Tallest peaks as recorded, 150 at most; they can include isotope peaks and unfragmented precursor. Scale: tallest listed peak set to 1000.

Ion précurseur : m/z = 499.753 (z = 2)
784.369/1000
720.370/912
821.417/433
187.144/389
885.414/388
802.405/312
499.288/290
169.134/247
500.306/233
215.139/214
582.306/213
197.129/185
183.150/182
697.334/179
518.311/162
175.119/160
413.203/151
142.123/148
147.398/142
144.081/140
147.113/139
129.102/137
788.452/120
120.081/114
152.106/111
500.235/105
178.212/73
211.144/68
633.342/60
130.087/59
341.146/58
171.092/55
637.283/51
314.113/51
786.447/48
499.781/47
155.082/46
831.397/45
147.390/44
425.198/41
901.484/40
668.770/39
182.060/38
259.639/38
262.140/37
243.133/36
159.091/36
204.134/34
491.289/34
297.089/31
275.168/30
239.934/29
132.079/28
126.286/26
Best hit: LTSDLM(ox)FR
Certainty: 99%
Modified residues: oxidation on M6
Chemical formula: C43H71N11O14S
Explained intensity: 54%
Cleavages seen: 5 of 7
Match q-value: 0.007
From protein: Uncharacterized protein LOC113505076 (LOC113505076, A0A7E5WT99)
Protein positions: 492-499
Organism: Trichoplusia ni
Measured neutral mass: 997.491 Da
Peak annotations: 120.081 imm. F | 175.119 y1+ | 187.144 a2+ | 197.129 b2-H2O+ | 215.139 b2+ | 518.311 y4-CH4SO+ | 582.306 y4+ | 697.334 y5+ | 720.370 y6-CH4SO+ | 784.369 y6+ | 821.417 y7-CH4SO+ | 885.414 y7+

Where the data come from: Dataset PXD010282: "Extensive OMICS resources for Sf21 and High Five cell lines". Organisms in this study: Spodoptera frugiperda and Trichoplusia ni. Sample conditions: strain: High Five; material: cells; extract: tryptic peptides, high pH reversed-phase prefractionated; method: MaxQuant Andromeda peak list, HCD FTMS. Cleaved with trypsin. Processing: isotope clusters collapsed and converted to charge 1; other peaks left as measured.